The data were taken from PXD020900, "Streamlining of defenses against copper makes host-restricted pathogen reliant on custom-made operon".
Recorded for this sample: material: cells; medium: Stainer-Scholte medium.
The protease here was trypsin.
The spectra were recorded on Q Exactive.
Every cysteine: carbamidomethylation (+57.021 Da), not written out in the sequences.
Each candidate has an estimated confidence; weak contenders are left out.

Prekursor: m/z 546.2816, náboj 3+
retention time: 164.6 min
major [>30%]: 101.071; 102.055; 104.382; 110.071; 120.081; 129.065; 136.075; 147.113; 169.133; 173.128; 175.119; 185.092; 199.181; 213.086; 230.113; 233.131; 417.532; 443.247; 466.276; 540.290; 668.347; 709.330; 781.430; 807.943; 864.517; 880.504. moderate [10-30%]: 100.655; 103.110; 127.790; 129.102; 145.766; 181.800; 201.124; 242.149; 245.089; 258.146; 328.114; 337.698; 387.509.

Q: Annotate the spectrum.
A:
175.119	y1 +R
540.290	y4 +EHV
668.347	y5 +Q
781.430	y6 +L
880.504	y7 +V
213.086	b2 +DP
328.114	b3 +D
185.092	a2
101.071	imm(Q)
102.055	imm(E)
110.071	imm(H)

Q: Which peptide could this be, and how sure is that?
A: DPDSITQVLQEHVR (prob. 0.99)